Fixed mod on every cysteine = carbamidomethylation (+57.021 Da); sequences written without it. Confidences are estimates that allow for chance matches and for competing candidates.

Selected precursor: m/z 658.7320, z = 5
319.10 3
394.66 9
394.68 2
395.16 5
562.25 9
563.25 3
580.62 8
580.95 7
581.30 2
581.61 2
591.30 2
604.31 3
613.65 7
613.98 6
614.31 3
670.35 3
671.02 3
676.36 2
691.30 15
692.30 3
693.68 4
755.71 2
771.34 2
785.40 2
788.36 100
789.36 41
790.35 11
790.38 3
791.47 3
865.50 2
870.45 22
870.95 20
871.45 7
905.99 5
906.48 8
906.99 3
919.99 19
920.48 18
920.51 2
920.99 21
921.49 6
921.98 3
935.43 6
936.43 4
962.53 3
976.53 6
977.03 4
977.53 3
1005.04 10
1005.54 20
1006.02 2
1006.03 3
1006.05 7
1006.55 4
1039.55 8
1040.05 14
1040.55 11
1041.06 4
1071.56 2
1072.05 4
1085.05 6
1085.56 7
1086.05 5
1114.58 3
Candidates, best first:
1) YRVAQ[Deamidated]VIHGRWAMLGVLGCWFPECINR, probability 80%
Observed mass: 3288.624 Da
Peak annotations: y6^2 394.66 | y4 562.25 | y4+i 563.25 | b15^3 580.62 | y5 691.30 | y5+i 692.30 | b13^2 785.40 | y6 788.36 | y6+i 789.36 | b15^2 870.45 | b16^2 919.99 | y7 935.43 | y7+i 936.43 | b17^2 976.53 | b18^2 1005.54 | b19^2 1085.05

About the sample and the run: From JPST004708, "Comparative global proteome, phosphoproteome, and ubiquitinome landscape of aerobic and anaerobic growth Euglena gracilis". The analysed material came from Euglena gracilis. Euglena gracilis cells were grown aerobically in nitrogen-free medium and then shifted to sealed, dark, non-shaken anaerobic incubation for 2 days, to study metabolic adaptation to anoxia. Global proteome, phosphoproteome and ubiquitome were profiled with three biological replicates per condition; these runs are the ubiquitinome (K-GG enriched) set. Recorded for this sample: strain: NIES-48; material: cells; treatment: anaerobic (sealed, dark, no shaking, 2 days); medium: nitrogen-free modified Cramer-Myers medium pH 3.5; extract: K-epsilon-GG ubiquitin remnant peptide enrichment; method: timsTOF HT, 60 min gradient, DDA. Protease: trypsin. MS2 resolution: low (0.5 m/z tolerance).